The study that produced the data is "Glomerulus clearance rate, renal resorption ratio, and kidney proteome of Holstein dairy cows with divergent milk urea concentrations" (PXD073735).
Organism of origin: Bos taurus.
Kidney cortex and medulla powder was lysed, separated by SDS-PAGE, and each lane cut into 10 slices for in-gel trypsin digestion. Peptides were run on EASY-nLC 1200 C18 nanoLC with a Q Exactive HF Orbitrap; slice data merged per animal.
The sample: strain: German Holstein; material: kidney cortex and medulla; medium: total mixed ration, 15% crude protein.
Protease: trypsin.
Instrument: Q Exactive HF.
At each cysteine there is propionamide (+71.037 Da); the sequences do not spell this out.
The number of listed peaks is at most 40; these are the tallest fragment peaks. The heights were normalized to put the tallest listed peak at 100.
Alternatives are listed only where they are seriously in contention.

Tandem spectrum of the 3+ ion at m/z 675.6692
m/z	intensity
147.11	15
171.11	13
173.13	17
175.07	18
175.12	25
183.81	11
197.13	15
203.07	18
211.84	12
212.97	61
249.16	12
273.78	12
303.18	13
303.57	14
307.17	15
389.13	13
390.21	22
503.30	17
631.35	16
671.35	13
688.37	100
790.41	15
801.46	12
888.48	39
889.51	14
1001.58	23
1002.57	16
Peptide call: SDADMLDYLLSLGQISQR, confident
Modifications: none
Theoretical neutral mass: 2023.9885 Da
Error: -1.3 ppm
Explained intensity: 62%
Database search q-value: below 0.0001
Source protein: Protein FAM151A (FAM151A, F1N3E9)
Protein positions: 49-66
Species: Bos taurus
Neutral mass: 2023.986 Da
Residues whose order the peaks leave open: S1-D2, A3-D4, M5-L9
Assignments:
147.11	15	?
171.11	13	int. LG
173.13	17	?
175.07	18	a2
175.12	25	y1
183.81	11	?
197.13	15	?
203.07	18	b2
211.84	12	?
212.97	61	?
249.16	12	?
273.78	12	?
303.18	13	y2
303.57	14	?
307.17	15	y5-H2O^2+
389.13	13	b4
390.21	22	y3
503.30	17	y4
631.35	16	y5
671.35	13	y6-NH3
688.37	100	y6
790.41	15	?
801.46	12	y7
888.48	39	y8
889.51	14	?
1001.58	23	y9
1002.57	16	?